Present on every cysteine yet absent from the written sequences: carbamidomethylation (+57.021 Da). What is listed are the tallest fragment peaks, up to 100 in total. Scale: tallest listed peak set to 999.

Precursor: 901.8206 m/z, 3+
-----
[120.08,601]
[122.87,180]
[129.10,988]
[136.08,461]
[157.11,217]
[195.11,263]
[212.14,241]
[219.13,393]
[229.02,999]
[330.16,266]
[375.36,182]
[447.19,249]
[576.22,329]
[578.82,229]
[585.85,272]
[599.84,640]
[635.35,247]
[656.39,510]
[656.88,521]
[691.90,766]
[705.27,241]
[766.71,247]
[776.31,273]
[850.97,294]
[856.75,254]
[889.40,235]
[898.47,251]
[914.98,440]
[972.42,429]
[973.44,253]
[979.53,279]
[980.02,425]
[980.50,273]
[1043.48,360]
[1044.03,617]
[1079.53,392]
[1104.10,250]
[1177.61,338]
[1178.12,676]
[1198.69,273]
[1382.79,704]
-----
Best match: KIISREVSDGIIAPGYEEEALTILS, probable, 90%
Bond coverage: 7 of 24 | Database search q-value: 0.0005 | From protein: Bifunctional purine biosynthesis protein ATIC (ATIC, P31939) | Taxon: Homo sapiens
Peak labels:
* 136.08 = immonium Y
* 219.13 = y2
* 447.19 = internal-PGYE
* 599.84 = b11 2+
* 656.39 = b12 2+
* 691.90 = b13 2+
* 705.27 = internal-PGYEEE
* 914.98 = b17 2+
* 979.53 = b18 2+
* 1044.03 = b19 2+
* 1177.61 = b22-H2O 2+
* 1178.12 = b22-NH3 2+
* 1198.69 = b11
* 1382.79 = b13

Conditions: Sample origin: Homo sapiens. Experimental condition: material: frontal cortex; clinical group: Alzheimer's disease. The peptides come from proteins digested with Lys-N. Precursors were fragmented using HCD; instrument: Orbitrap Eclipse.